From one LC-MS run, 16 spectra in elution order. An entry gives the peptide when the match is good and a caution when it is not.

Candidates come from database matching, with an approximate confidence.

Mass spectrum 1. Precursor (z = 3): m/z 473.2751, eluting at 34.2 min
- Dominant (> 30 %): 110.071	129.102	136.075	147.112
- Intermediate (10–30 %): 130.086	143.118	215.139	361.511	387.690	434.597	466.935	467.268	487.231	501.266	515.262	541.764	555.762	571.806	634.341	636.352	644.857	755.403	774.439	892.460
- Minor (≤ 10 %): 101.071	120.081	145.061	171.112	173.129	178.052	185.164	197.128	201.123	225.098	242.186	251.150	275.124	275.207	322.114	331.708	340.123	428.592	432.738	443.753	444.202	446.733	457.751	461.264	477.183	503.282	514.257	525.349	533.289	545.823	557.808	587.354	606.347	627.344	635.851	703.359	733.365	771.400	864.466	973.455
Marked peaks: 147.112 [y1 +K], 275.207 [y2 +K], 525.349 [y4 +HL], 331.708 [y5++ +H], 434.597 [y10+++], 514.257 [b4], 627.344 [b5 +I], 755.403 [b6 +Q], 892.460 [b7 +H], 446.733 [b7++], 515.262 [b8++ +H], 571.806 [b9++ +L], 635.851 [b10++ +K], 129.102 [y1-H2O], 130.086 [y1-NH3], 201.123 [a2], 864.466 [a7], 466.935 [prec-H2O+++], 467.268 [prec-NH3+++], 101.071 [immonium Q], 110.071 [immonium H], 636.352 [b10++ 13C]
Proposed peptides: {"DLREIQHHLKK as its M+1 isotope": "secure"}
Modifications: none
Formula: C62H105N21O17
Calculated mass: 1415.7997 Da
Share of listed intensity explained: 50%
Bond coverage: 8 of 10

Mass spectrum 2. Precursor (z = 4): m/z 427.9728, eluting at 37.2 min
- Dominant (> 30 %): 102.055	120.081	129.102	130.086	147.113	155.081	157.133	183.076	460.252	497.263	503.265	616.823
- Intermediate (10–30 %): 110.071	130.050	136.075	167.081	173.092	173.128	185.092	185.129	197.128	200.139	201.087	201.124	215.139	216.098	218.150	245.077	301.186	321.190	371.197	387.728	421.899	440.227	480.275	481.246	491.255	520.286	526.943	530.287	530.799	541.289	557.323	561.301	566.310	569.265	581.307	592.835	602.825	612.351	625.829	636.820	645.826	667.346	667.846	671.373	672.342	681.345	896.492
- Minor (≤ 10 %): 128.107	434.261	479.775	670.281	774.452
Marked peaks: 147.113 [y1 +K], 218.150 [y2 +A], 774.452 [y7], 387.728 [y7++], 561.301 [y10++ +AEF], 460.252 [y12+++ +TR], 503.265 [y13+++ +E], 526.943 [y14+++ +A], 201.087 [b2 +EA], 129.102 [y1-H2O], 130.086 [y1-NH3], 200.139 [y2-H2O], 201.124 [y2-NH3], 183.076 [b2-H2O], 569.265 [b5-H2O], 102.055 [a1], 173.092 [a2], 120.081 [immonium F]
Proposed peptides: {"EAETRAEFAERTVAK as its M+1 isotope": "secure"}
Modifications: none
Formula: C72H118N22O26
Calculated mass: 1706.8588 Da
Share of listed intensity explained: 44%
Bond coverage: 7 of 14

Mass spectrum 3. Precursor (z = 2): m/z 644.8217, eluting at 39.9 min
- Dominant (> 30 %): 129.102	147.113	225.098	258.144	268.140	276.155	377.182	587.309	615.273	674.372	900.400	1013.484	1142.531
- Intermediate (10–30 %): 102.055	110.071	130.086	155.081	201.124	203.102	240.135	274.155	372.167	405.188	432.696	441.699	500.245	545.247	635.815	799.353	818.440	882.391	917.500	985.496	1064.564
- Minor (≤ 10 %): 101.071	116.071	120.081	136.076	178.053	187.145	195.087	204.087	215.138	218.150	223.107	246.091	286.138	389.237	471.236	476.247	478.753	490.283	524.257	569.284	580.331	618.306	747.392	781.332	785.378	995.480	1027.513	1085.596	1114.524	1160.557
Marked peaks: 147.113 [y1 +K], 276.155 [y2 +E], 389.237 [y3 +I], 490.283 [y4 +T], 674.372 [y6 +PS], 587.309 [y10++], 500.245 [b4], 615.273 [b5 +D], 799.353 [b7 +PS], 900.400 [b8 +T], 1013.484 [b9 +I], 1142.531 [b10 +E], 129.102 [y1-H2O], 130.086 [y1-NH3], 258.144 [y2-H2O], 882.391 [b8-H2O], 441.699 [b8-H2O++], 995.480 [b9-H2O], 201.124 [a2], 985.496 [a9], 635.815 [prec-H2O++], 187.145 [internal TI-CO], 215.138 [internal TI], 286.138 [internal PST], 102.055 [immonium E]
Proposed peptides: {"DLRDDPSTIEK": "secure"}
Modifications: none
Formula: C53H89N15O22
Calculated mass: 1287.6307 Da
Share of listed intensity explained: 59%
Bond coverage: 7 of 10

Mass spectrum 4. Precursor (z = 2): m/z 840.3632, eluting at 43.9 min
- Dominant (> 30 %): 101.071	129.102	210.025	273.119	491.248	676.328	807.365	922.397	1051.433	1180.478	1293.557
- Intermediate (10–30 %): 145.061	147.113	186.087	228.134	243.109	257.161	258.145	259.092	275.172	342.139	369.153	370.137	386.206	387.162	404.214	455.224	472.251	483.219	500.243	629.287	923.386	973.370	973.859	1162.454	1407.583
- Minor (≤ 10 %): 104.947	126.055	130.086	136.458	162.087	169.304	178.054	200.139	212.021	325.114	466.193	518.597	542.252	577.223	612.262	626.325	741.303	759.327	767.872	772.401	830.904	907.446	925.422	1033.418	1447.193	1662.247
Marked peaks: 147.113 [y1 +K], 275.172 [y2 +Q], 404.214 [y3 +E], 491.248 [y4 +S], 676.328 [y6 +GQ], 807.365 [y7 +M], 922.397 [y8 +D], 1051.433 [y9 +E], 1180.478 [y10 +E], 1293.557 [y11 +L], 1407.583 [y12 +N], 145.061 [b2 +SG], 273.119 [b3 +Q], 387.162 [b4 +N], 500.243 [b5 +L], 629.287 [b6 +E], 129.102 [y1-H2O], 130.086 [y1-NH3], 257.161 [y2-H2O], 258.145 [y2-NH3], 386.206 [y3-H2O], 1033.418 [y9-H2O], 1162.454 [y10-H2O], 759.327 [y13-H2O++], 369.153 [b4-H2O], 370.137 [b4-NH3], 483.219 [b5-NH3], 612.262 [b6-NH3], 741.303 [b7-NH3], 472.251 [a5], 186.087 [internal GQ], 200.139 [internal NL-CO], 228.134 [internal NL], 243.109 [internal QN], 259.092 [internal EE], 101.071 [immonium Q]
Proposed peptides: {"SGQNLEEDMGQSEQK": "secure"}
Modifications: none
Formula: C65H106N20O30S
Calculated mass: 1678.7104 Da
Share of listed intensity explained: 74%
Bond coverage: 12 of 14

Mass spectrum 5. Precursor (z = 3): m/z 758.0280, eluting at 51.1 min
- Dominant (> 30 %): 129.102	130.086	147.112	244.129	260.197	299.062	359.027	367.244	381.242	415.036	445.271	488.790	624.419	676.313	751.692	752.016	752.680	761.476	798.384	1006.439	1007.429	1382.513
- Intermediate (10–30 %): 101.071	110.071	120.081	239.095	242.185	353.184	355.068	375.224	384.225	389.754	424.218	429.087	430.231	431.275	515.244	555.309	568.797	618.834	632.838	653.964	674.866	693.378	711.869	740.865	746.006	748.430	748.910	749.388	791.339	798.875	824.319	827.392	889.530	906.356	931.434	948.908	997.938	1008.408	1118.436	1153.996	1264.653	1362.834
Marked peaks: 147.112 [y1 +K], 260.197 [y2 +L], 375.224 [y3 +D], 676.313 [y6 +GED], 791.339 [y7 +D], 906.356 [y8 +D], 1007.429 [y9 +T], 1382.513 [y12 +SC[+57.0215]Q], 824.319 [y14++ +HQ], 624.419 [b5], 761.476 [b6 +H], 381.242 [b6++], 889.530 [b7 +Q], 445.271 [b7++], 488.790 [b8++ +S], 568.797 [b9++ +C[+57.0215]], 1264.653 [b10 +Q], 632.838 [b10++], 740.865 [b12++ +TD], 798.384 [b13++ +D], 1006.439 [b17++], 129.102 [y1-H2O], 130.086 [y1-NH3], 242.185 [y2-H2O], 1118.436 [y10-NH3], 997.938 [b17-NH3++], 751.692 [prec-H2O+++], 752.016 [prec-NH3+++], 101.071 [immonium Q], 110.071 [immonium H]
Proposed peptides: {"ILRQLHQSC[+57.0215]QTDDGEDDLK as its M+1 isotope": "secure"}
Modifications: carbamidomethylation on C9
Formula: C92H151N29O36S
Calculated mass: 2270.0597 Da
Share of listed intensity explained: 61%
Bond coverage: 12 of 18

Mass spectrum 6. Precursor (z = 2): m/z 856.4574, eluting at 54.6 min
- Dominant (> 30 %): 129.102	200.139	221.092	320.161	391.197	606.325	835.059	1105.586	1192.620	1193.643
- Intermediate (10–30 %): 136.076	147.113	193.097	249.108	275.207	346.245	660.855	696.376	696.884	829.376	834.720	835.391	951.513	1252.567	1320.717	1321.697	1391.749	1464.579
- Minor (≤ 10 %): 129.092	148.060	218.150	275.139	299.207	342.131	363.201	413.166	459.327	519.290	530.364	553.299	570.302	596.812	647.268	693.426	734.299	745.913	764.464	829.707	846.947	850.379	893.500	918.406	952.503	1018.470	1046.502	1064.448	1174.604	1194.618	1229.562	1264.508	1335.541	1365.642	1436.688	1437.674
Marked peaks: 147.113 [y1 +K], 275.207 [y2 +K], 346.245 [y3 +A], 459.327 [y4 +I], 530.364 [y5 +A], 693.426 [y6 +Y], 764.464 [y7 +A], 893.500 [y8 +E], 1105.586 [y10 +PD], 553.299 [y10++], 1192.620 [y11 +S], 596.812 [y11++], 1320.717 [y12 +K], 660.855 [y12++], 1391.749 [y13 +A], 696.376 [y13++], 745.913 [y14++ +V], 221.092 [b2 +GY], 320.161 [b3 +V], 391.197 [b4 +A], 519.290 [b5 +K], 606.325 [b6 +S], 1018.470 [b10], 1252.567 [b12 +YA], 1365.642 [b13 +I], 1436.688 [b14 +A], 129.102 [y1-H2O], 1174.604 [y11-H2O], 193.097 [a2], 363.201 [a4], 846.947 [prec-H2O++], 200.139 [internal AK], 299.207 [internal VAK], 342.131 [internal PDE], 413.166 [internal PDEA], 647.268 [internal PDEAYA], 136.076 [immonium Y], 696.884 [y13++ 13C]
Proposed peptides: {"GYVAKSPDEAYAIAKK as its M+1 isotope": "secure"}
Modifications: none
Formula: C78H123N19O24
Calculated mass: 1709.8988 Da
Share of listed intensity explained: 74%
Bond coverage: 13 of 15

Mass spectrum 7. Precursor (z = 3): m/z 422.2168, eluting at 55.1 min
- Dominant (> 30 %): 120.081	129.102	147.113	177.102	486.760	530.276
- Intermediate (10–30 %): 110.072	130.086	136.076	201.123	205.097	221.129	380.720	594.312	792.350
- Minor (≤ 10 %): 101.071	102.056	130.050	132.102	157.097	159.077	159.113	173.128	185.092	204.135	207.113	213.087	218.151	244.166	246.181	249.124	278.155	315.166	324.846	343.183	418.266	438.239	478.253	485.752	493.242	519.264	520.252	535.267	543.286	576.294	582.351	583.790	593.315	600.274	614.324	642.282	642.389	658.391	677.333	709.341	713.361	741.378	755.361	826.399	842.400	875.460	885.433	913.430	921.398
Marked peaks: 147.113 [y1 +K], 218.151 [y2 +A], 418.266 [y4 +LS], 380.720 [y7++ +ARD], 875.460 [y8 +D], 486.760 [y9++ +P], 530.276 [y10++ +S], 205.097 [b2 +GF], 129.102 [y1-H2O], 130.086 [y1-NH3], 201.123 [y2-NH3], 177.102 [a2], 157.097 [internal SP-CO], 159.077 [internal SA], 185.092 [internal SP], 213.087 [internal PD], 120.081 [immonium F]
Proposed peptides: {"GFSPDARDLSAK as its M+1 isotope": "secure"}
Modifications: none
Formula: C54H86N16O19
Calculated mass: 1262.6255 Da
Share of listed intensity explained: 58%
Bond coverage: 7 of 11

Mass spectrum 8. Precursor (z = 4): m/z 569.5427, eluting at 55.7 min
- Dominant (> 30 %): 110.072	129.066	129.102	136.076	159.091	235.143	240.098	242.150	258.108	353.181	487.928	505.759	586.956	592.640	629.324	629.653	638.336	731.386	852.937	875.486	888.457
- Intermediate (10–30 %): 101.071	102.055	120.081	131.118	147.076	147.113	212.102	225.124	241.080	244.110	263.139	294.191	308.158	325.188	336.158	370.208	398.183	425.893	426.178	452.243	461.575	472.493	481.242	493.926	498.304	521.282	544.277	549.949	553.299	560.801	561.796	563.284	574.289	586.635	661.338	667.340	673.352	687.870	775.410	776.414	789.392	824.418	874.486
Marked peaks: 147.113 [y1 +K], 294.191 [y4++ +RQR], 521.282 [y9++], 638.336 [y11++ +HP], 425.893 [y11+++], 687.870 [y12++ +V], 731.386 [y13++ +S], 487.928 [y13+++], 549.949 [y14+++ +W], 852.937 [y15++ +G], 888.457 [y16++ +A], 592.640 [y16+++], 258.108 [b2 +EQ], 129.102 [y1-H2O], 560.801 [y10-H2O++], 240.098 [b2-H2O], 241.080 [b2-NH3], 353.181 [b3-H2O], 481.242 [b4-H2O], 102.055 [a1], 129.066 [internal AG], 212.102 [internal PGG], 242.150 [internal QL], 244.110 [internal GW], 370.208 [internal QLQ], 101.071 [immonium Q], 110.072 [immonium H], 159.091 [immonium W]
Proposed peptides: {"EQLQAGWSVHPGGQPDRQRK as its M+1 isotope": "secure"}
Modifications: none
Formula: C97H152N34O30
Calculated mass: 2273.1414 Da
Share of listed intensity explained: 59%
Bond coverage: 10 of 19

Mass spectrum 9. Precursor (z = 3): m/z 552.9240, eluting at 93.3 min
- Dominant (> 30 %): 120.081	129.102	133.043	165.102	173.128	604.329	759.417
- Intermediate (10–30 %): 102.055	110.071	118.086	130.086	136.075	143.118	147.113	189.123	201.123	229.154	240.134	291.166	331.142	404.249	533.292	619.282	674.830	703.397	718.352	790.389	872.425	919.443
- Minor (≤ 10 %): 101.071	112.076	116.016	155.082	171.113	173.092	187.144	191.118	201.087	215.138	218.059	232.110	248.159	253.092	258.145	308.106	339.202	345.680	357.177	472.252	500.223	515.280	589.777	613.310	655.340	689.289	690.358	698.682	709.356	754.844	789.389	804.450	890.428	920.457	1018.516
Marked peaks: 147.113 [y1 +K], 759.417 [y6], 919.443 [y7 +C[+57.0215]], 1018.516 [y8 +V], 589.777 [y9++ +C[+57.0215]], 674.830 [y11++ +GL], 754.844 [y12++ +C[+57.0215]], 308.106 [b2 +FC[+57.0215]], 129.102 [y1-H2O], 130.086 [y1-NH3], 331.142 [internal C[+57.0215]GL], 613.310 [internal PC[+57.0215]NKL], 120.081 [immonium F], 133.043 [immonium C(cam)]
Proposed peptides: {"FC[+57.0215]GLC[+57.0215]VC[+57.0215]PC[+57.0215]NKLK as its M+1 isotope": "secure"}
Modifications: carbamidomethylation on C2, carbamidomethylation on C5, carbamidomethylation on C7 and carbamidomethylation on C9
Formula: C69H114N20O19S4
Calculated mass: 1654.7452 Da
Share of listed intensity explained: 37%
Bond coverage: 7 of 12

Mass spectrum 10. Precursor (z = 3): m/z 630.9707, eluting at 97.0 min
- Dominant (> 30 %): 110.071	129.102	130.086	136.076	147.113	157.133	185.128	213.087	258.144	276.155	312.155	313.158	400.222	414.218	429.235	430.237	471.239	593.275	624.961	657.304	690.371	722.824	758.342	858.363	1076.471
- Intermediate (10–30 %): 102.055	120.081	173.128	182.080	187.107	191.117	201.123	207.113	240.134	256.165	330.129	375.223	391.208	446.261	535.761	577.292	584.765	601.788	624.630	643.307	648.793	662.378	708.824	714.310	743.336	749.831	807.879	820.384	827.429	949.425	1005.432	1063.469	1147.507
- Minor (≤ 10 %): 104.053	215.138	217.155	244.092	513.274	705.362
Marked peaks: 147.113 [y1 +K], 276.155 [y2 +E], 375.223 [y3 +V], 446.261 [y4 +A], 705.362 [y6 +QM], 820.384 [y7 +D], 949.425 [y8 +E], 1063.469 [y9 +N], 391.208 [b3 +SFR], 577.292 [b4 +W], 690.371 [b5 +L], 827.429 [b6 +H], 414.218 [b6++], 471.239 [b7++ +N], 535.761 [b8++ +E], 593.275 [b9++ +D], 657.304 [b10++ +Q], 722.824 [b11++ +M], 758.342 [b12++ +A], 807.879 [b13++ +V], 129.102 [y1-H2O], 130.086 [y1-NH3], 258.144 [y2-H2O], 429.235 [y4-NH3], 584.765 [b9-NH3++], 648.793 [b10-NH3++], 714.310 [b11-NH3++], 749.831 [b12-NH3++], 207.113 [a2], 662.378 [a5], 624.630 [prec-H2O+++], 624.961 [prec-NH3+++], 244.092 [internal NE], 102.055 [immonium E], 104.053 [immonium M], 110.071 [immonium H], 120.081 [immonium F]
Proposed peptides: {"SFRWLHNEDQMAVEK as its M+1 isotope": "secure"}
Modifications: none
Formula: C83H124N24O25S
Calculated mass: 1888.8890 Da
Share of listed intensity explained: 59%
Bond coverage: 12 of 14

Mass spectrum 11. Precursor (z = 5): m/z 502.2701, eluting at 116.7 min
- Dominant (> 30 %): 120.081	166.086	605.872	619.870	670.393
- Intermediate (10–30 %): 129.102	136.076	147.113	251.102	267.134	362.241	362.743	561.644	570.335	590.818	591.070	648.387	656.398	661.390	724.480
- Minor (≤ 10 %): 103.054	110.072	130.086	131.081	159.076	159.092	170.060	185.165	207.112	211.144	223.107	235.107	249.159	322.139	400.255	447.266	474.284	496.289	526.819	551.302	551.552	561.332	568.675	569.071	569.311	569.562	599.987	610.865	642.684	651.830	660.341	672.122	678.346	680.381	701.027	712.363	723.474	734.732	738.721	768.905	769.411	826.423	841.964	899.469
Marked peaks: 147.113 [y1 +K], 841.964 [y15++], 561.644 [y15+++], 899.469 [y16++ +N[+0.9840]], 599.987 [y16+++], 642.684 [y17+++ +K], 680.381 [y18+++ +I], 734.732 [y19+++ +Y], 235.107 [b2 +FS], 712.363 [b19+++], 129.102 [y1-H2O], 130.086 [y1-NH3], 207.112 [a2], 322.139 [internal SAY], 120.081 [immonium F], 136.076 [immonium Y]
Proposed peptides: {"FSAYIKN[+0.9840]SRPEANEALERGLLK": "uncertain", "FSAYIKNSRPEAN[+0.9840]EALERGLLK": "outside chance"}

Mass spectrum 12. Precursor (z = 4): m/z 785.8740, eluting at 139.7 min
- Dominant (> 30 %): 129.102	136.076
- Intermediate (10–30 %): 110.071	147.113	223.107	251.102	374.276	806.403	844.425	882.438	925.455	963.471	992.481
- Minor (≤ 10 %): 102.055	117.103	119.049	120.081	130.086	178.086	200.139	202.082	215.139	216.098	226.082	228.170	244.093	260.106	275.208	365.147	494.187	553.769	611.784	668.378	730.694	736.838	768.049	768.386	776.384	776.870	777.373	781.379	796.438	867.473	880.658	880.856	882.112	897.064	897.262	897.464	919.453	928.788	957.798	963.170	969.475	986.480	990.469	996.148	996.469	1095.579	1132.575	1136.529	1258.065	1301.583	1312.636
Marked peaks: 147.113 [y1 +K], 275.208 [y2 +K], 374.276 [y3 +V], 806.403 [y7], 969.475 [y8 +Y], 553.769 [y9++ +H], 768.049 [y20+++], 882.438 [y23+++ +N[+0.9840]LD], 925.455 [y24+++ +E], 963.471 [y25+++ +N], 992.481 [y26+++ +S], 251.102 [b2 +YS], 365.147 [b3 +N], 494.187 [b4 +E], 129.102 [y1-H2O], 130.086 [y1-NH3], 223.107 [a2], 202.082 [internal SN], 216.098 [internal NE-CO], 226.082 [internal NE-H2O], 228.170 [internal VK], 244.093 [internal NE], 102.055 [immonium E], 110.071 [immonium H], 136.076 [immonium Y], 768.386 [y20+++ 13C]
Proposed peptides: {"YSNEN[+0.9840]LDLARAQAVLEEDHYGMEDVKK as its M+2 isotope": "uncertain", "YSNENLDLARAQ[+0.9840]AVLEEDHYGMEDVKK as its M+2 isotope": "outside chance", "YSNENLDLARAQAVLEEDHYGMEDVKK as its M+3 isotope": "outside chance"}

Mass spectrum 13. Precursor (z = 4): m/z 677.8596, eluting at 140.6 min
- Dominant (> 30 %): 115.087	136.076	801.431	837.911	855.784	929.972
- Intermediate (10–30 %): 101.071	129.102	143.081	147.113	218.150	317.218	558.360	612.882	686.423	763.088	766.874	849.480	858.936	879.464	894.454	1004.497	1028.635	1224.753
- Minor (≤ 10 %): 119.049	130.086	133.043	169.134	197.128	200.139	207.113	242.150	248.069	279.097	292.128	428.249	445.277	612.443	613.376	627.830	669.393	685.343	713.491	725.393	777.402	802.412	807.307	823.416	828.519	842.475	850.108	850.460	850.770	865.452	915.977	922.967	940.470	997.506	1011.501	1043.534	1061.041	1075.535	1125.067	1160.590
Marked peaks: 147.113 [y1 +K], 218.150 [y2 +A], 317.218 [y3 +V], 445.277 [y4 +Q], 558.360 [y5 +L], 686.423 [y6 +Q], 849.480 [y7 +Y], 725.393 [y19+++], 763.088 [y20+++ +I], 801.431 [y21+++ +D], 855.784 [y22+++ +Y], 879.464 [y23+++ +A], 143.081 [b2 +AA], 837.911 [b15++], 894.454 [b16++ +L], 929.972 [b17++ +A], 1011.501 [b18++ +Y], 1075.535 [b19++ +Q], 129.102 [y1-H2O], 130.086 [y1-NH3], 200.139 [y2-H2O], 428.249 [y4-NH3], 669.393 [y6-NH3], 115.087 [a2], 242.150 [internal QL], 279.097 [internal YD], 292.128 [internal YQ], 101.071 [immonium Q], 136.076 [immonium Y]
Proposed peptides: {"AAYDIEVNTRRAQADLAYQLQVAK as its M+1 isotope": "secure"}
Modifications: none
Formula: C118H191N35O38
Calculated mass: 2706.4089 Da
Share of listed intensity explained: 70%
Bond coverage: 14 of 23

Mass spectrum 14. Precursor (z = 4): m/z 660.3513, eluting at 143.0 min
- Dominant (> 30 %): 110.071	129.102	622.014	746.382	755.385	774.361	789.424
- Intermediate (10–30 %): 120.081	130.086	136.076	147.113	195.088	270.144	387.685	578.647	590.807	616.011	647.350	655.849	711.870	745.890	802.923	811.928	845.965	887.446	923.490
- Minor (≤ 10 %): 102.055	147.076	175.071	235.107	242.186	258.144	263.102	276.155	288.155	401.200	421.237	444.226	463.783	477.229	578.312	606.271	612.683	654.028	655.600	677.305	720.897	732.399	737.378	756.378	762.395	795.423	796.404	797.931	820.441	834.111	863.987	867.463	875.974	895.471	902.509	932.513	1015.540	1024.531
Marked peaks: 147.113 [y1 +K], 276.155 [y2 +E], 477.229 [y4 +SN], 606.271 [y5 +E], 677.305 [y6 +A], 774.361 [y7 +P], 387.685 [y7++], 887.446 [y8 +L], 444.226 [y8++], 1015.540 [y9 +K], 834.111 [y23+++], 195.088 [b2 +HG], 590.807 [b11++], 647.350 [b12++ +L], 711.870 [b13++ +E], 755.385 [b14++ +S], 811.928 [b15++ +L], 875.974 [b16++ +K], 932.513 [b17++ +L], 622.014 [b17+++], 129.102 [y1-H2O], 130.086 [y1-NH3], 258.144 [y2-H2O], 746.382 [b14-H2O++], 802.923 [b15-H2O++], 867.463 [b16-NH3++], 655.600 [prec-H2O++++], 655.849 [prec-NH3++++], 242.186 [internal LK], 270.144 [internal SLS-H2O], 288.155 [internal SLS], 102.055 [immonium E], 110.071 [immonium H]
Proposed peptides: {"HGTALQRSLSELESLKLPAESNEK as its M+1 isotope": "secure"}
Modifications: none
Formula: C112H189N33O40
Calculated mass: 2636.3770 Da
Share of listed intensity explained: 70%
Bond coverage: 14 of 23

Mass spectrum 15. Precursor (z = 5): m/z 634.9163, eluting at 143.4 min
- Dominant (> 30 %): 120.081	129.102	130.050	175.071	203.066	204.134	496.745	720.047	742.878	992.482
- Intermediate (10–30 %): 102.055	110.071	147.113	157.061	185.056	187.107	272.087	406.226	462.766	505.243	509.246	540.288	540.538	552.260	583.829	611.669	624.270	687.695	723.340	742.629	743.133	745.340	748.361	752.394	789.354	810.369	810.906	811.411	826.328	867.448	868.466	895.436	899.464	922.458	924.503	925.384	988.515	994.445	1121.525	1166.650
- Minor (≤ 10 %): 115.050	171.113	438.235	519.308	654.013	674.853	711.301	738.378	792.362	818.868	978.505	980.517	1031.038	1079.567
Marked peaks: 147.113 [y1 +K], 204.134 [y2 +G], 505.243 [y4 +WD], 748.361 [y6 +DK], 895.436 [y7 +F], 992.482 [y8 +P], 496.745 [y8++], 1121.525 [y9 +E], 738.378 [y12++ +QLL], 980.517 [y16++], 654.013 [y16+++], 1031.038 [y17++ +T], 687.695 [y17+++], 1079.567 [y18++ +P], 720.047 [y18+++], 203.066 [b2 +DS], 711.301 [b7], 826.328 [b8 +D], 129.102 [y1-H2O], 187.107 [y2-NH3], 552.260 [y9-H2O++], 185.056 [b2-H2O], 272.087 [b3-H2O], 175.071 [a2], 789.354 [internal PFDKWD], 102.055 [immonium E], 110.071 [immonium H], 120.081 [immonium F]
Proposed peptides: {"DSSGQHVDVSPTSQRLQLLEPFDKWDGK as its M+1 isotope": "secure"}
Modifications: none
Formula: C138H213N39O47
Calculated mass: 3168.5476 Da
Share of listed intensity explained: 57%
Bond coverage: 14 of 27

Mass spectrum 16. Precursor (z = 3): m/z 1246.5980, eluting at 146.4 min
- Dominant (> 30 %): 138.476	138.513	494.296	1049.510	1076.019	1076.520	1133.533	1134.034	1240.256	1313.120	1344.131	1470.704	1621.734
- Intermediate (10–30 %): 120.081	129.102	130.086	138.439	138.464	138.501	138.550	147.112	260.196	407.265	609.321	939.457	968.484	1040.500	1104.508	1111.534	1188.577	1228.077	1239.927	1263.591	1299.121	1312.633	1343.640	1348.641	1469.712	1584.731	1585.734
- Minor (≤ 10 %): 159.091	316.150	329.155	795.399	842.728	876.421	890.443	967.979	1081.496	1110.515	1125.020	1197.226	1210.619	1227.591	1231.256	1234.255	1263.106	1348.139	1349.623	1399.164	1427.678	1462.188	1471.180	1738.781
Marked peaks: 147.112 [y1 +K], 260.196 [y2 +L], 407.265 [y3 +F], 494.296 [y4 +S], 609.321 [y5 +D], 795.399 [y6 +W], 939.457 [y8 +GS], 1040.500 [y9 +T], 1111.534 [y10 +A], 1210.619 [y11 +V], 1469.712 [y14 +GMA], 1584.731 [y15 +D], 1344.131 [y25++], 1188.577 [y34+++], 329.155 [b3 +GDR], 1049.510 [b11], 890.443 [b17++], 968.484 [b19++ +GV], 1076.520 [b21++ +TD], 1134.034 [b22++ +D], 1228.077 [b24++ +GM], 1263.591 [b25++ +A], 1313.120 [b26++ +V], 1348.641 [b27++ +A], 1399.164 [b28++ +T], 1427.678 [b29++ +G], 1471.180 [b30++ +S], 1621.734 [b32++ +WD], 1738.781 [b34++ +SF], 129.102 [y1-H2O], 130.086 [y1-NH3], 1125.020 [b22-H2O++], 1462.188 [b30-H2O++], 1239.927 [prec-H2O+++], 1240.256 [prec-NH3+++], 316.150 [internal VTD], 120.081 [immonium F], 159.091 [immonium W], 1470.704 [y14 13C], 1585.734 [y15 13C]
Proposed peptides: {"GDRAGVLAGHDN[+0.9840]RVSC[+57.0215]LGVTDDGMAVATGSWDSFLK as its M+2 isotope": "favoured", "GDRAGVLAGHDNRVSC[+57.0215]LGVTDDGMAVATGSWDSFLK as its M+3 isotope": "outside chance"}

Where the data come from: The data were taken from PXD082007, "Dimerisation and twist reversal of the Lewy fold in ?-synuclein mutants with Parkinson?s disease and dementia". organism=Homo sapiens. Sarkosyl-insoluble pellets dissolved in hexafluoroisopropanol, dried, reduced/alkylated in urea, digested with Lys-C then trypsin, desalted on C18/Poros R3 stage tips; label-free LC-MS/MS on Q Exactive Plus Orbitrap. Sample details: material: brain; extract: sarkosyl-insoluble fraction; method: label-free LC-MS/MS, Q Exactive Plus. The digest was prepared with trypsin. Acquired with HCD fragmentation.